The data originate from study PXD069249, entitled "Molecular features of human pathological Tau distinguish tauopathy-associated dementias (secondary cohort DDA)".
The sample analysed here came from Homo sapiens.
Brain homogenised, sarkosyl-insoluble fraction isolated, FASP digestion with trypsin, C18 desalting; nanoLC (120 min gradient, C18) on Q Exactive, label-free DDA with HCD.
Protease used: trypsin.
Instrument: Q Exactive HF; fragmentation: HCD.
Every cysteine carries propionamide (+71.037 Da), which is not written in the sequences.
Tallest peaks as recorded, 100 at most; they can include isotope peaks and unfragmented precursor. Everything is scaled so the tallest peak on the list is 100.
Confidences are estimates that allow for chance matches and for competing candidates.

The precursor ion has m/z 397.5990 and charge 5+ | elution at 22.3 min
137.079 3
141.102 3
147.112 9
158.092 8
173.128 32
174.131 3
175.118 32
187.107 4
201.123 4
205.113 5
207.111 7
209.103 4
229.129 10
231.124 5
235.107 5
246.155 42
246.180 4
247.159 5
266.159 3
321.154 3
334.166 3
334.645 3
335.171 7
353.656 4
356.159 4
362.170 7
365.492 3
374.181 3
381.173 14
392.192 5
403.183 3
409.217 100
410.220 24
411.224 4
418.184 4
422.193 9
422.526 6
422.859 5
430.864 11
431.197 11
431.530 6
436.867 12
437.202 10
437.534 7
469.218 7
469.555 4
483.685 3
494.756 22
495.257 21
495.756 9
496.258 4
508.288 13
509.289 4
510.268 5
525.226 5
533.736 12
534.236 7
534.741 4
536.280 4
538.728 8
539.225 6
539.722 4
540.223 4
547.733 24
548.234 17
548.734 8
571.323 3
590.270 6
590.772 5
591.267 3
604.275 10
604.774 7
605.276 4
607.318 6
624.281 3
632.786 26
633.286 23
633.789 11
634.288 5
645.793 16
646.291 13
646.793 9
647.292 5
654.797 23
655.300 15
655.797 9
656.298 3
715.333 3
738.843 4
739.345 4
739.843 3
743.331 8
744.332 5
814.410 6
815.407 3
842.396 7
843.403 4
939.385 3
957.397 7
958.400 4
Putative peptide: KHNNCMASHLTPAVYAR - near certain, 99%
Modified residues: only the fixed ones
Precursor mass error: +1.0 ppm
Explained intensity: 57%
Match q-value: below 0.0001
Explained peaks: y1 (175.118); y2 (246.155); y3 (409.217); y3(2+) (205.113); y4 (508.288); b2 (266.159); b5(2+) (334.645); b8 (957.397); b9(2+) (547.733); b9(3+) (365.492); b10(2+) (604.275); b10(3+) (403.183); b11(2+) (654.797); b11(3+) (436.867); b12(3+) (469.218); b13(2+) (738.843); y1-NH3 (158.092); y2-NH3 (229.129); y3-NH3 (392.192); b8-H2O (939.385); b9-H2O(2+) (538.728); b11-H2O(2+) (645.793); int YA-CO (207.111); int YA (235.107); y2 iso1 (247.159); y3 iso1 (410.220); y3 iso2 (411.224); b11(3+) iso1 (437.202); b11(3+) iso2 (437.534); b12(3+) iso1 (469.555); y4 iso1 (509.289); b9-H2O(2+) iso1 (539.225); b9-H2O(2+) iso2 (539.722); b9-H2O(2+) iso3 (540.223); b9(2+) iso1 (548.234); b9(2+) iso2 (548.734); b10(2+) iso1 (604.774); b10(2+) iso2 (605.276); b11-H2O(2+) iso1 (646.291); b11-H2O(2+) iso2 (646.793); b11-H2O(2+) iso3 (647.292); b11(2+) iso1 (655.300); b11(2+) iso2 (655.797); b11(2+) iso3 (656.298); b13(2+) iso1 (739.345); b13(2+) iso2 (739.843); b8 iso1 (958.400)